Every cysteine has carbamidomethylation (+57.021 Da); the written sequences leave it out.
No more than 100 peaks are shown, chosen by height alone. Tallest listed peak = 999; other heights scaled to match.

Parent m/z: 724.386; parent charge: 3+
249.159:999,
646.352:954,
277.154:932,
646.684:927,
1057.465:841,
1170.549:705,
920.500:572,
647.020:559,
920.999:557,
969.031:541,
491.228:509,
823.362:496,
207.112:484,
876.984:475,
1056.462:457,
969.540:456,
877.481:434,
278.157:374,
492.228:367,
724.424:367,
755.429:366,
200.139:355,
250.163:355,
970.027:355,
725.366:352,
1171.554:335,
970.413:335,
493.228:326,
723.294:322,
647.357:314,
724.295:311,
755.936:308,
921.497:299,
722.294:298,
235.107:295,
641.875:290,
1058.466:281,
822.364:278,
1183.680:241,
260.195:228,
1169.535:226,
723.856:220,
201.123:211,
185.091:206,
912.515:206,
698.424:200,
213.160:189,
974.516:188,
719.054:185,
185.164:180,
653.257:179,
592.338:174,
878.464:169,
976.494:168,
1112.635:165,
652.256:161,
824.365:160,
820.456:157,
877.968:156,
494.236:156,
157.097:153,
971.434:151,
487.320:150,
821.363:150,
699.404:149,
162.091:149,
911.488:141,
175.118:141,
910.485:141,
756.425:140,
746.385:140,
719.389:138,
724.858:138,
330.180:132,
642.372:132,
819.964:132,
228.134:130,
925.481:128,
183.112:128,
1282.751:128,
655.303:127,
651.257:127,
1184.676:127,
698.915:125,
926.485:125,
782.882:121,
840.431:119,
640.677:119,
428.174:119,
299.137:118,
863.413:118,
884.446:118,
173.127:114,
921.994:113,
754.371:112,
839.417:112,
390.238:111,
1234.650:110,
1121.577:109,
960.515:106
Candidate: FSPSNENLVASIGRPDNILK (very high)
PTMs: none
Calculated mass: 2170.1382 Da
Share of listed intensity explained: 40%
Protein: Nucleoporin Nup37 (100122854, A0A7M7GGB0)
Fragment ions: 207.112 -> a2, 235.107 -> b2, 260.195 -> y2, 299.137 -> int PSN, 428.174 -> int PSNE, 487.320 -> y4, 592.338 -> y11²⁺, 641.875 -> y12²⁺, 642.372 -> y12²⁺ iso1, 646.352 -> y18³⁺, 646.684 -> y18³⁺ iso1, 647.020 -> y18³⁺ iso2, 647.357 -> y18³⁺ iso3, 655.303 -> int PSNENL, 698.424 -> y13²⁺, 699.404 -> y6, 755.429 -> y14²⁺, 755.936 -> y14²⁺ iso1, 819.964 -> y15²⁺, 876.984 -> y16²⁺, 877.481 -> y16²⁺ iso1, 911.488 -> y17-H2O²⁺, 912.515 -> y8, 920.500 -> y17²⁺, 920.999 -> y17²⁺ iso1, 921.497 -> y17²⁺ iso2, 921.994 -> y17²⁺ iso3, 960.515 -> y18-NH3²⁺, 969.031 -> y18²⁺, 969.540 -> y18²⁺ iso1, 971.434 -> b9-NH3, 1112.635 -> y10, 1183.680 -> y11, 1184.676 -> y11 iso1, 1282.751 -> y12
Probably mixed in: IYLSFVACPCSK (2+, m/z 722.85): 277.154 -> b2, 390.238 -> b3, 491.228 -> y4, 651.257 -> y5, 722.294 -> y6, 821.363 -> y7

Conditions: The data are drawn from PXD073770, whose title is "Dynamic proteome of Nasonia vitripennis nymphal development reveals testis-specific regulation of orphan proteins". The sample originates from Nasonia vitripennis. Enzyme: trypsin. Recorded on Q Exactive HF.